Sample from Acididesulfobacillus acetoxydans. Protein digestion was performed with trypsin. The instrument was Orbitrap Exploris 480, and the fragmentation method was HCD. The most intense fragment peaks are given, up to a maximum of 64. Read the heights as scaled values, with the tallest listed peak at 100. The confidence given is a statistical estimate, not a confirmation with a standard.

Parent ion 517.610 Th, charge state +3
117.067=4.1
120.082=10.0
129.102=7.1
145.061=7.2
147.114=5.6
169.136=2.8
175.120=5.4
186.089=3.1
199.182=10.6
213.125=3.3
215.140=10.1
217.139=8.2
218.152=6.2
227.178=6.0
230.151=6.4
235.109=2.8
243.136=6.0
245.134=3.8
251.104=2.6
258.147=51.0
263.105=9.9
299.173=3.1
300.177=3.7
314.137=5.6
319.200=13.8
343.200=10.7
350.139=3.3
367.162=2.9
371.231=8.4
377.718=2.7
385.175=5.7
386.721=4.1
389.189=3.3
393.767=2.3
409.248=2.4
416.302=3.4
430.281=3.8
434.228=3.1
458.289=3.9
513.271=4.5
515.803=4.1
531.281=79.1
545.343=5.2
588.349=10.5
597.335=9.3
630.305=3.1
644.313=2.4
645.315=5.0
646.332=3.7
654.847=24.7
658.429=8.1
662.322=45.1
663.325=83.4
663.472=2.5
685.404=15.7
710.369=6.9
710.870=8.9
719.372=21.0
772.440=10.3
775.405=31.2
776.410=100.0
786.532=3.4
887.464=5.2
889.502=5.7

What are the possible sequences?
1) IEDYDEKIEKLR	very strong, 99%

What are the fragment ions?
175.120 [y1]; 215.140 [a2]; 243.136 [b2]; 393.767 [y6(2+)]; 416.302 [y3]; 458.289 [y7(2+)]; 515.803 [y8(2+)]; 545.343 [y4]; 597.335 [y9(2+)]; 646.332 [y10-NH3(2+)]; 654.847 [y10(2+)]; 658.429 [y5]; 710.369 [y11-H2O(2+)]; 710.870 [y11-H2O(2+)+i]; 719.372 [y11(2+)]; 786.532 [y6]
Probable second peptide in the scan: SGIIMPDTAK (2+, m/z 516.78): 145.061 [b2]; 147.114 [y1]; 218.152 [y2]; 258.147 [b3]; 319.200 [y3]; 371.231 [b4]; 434.228 [y4]; 531.281 [y5]; 662.322 [y6]; 775.405 [y7]